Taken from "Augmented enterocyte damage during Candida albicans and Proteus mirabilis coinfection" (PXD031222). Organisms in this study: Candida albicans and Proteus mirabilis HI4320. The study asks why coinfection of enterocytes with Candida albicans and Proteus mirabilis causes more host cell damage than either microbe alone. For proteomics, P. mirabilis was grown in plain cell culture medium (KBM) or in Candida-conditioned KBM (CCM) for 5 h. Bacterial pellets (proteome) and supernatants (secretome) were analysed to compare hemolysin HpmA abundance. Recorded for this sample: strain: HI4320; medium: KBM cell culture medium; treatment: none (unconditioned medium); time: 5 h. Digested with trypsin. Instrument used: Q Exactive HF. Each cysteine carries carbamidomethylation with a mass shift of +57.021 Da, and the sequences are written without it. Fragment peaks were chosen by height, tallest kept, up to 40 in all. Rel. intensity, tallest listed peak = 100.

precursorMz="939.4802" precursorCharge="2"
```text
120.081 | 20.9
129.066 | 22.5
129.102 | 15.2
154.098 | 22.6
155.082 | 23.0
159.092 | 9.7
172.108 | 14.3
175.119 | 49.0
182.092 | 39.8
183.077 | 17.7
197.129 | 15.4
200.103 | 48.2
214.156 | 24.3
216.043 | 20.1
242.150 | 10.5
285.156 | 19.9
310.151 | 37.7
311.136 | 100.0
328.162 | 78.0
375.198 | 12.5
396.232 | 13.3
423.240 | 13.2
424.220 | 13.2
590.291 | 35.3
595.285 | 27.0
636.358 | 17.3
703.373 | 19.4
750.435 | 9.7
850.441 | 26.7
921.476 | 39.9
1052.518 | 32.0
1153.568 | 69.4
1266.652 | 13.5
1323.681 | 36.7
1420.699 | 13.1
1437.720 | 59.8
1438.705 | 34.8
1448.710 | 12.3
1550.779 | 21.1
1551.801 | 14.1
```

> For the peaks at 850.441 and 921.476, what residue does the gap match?
The gap equals 71.035 and corresponds to alanine (A), which has a residue mass of 71.037.

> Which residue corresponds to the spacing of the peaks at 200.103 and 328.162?
gap=128.059; residue=glutamine (Q); residue mass=128.059

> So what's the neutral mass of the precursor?
Mass (neutral) 1876.946 Da, computed as (m/z − 1.00728) × 2.

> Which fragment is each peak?
y1 +R at 175.119, y3 +AE at 375.198, y5 +SQ at 590.291, y6 +I at 703.373, y7 +F at 850.441, y8 +A at 921.476, y9 +M at 1052.518, y10 +T at 1153.568, y11 +L at 1266.652, y12 +G at 1323.681, y13 +N at 1437.720, b2 +QA at 200.103, b3 +Q at 328.162, y13-NH3 at 1420.699, b2-H2O at 182.092, b2-NH3 at 183.077, b3-H2O at 310.151, b3-NH3 at 311.136, b4-NH3 at 424.220, b6-NH3 at 595.285, a2 at 172.108, int(QI-CO) at 214.156, int(QI) at 242.150, int(ING) at 285.156, imm F at 120.081

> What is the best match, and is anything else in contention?
1) QAQINGLTMAFISQAER - very strong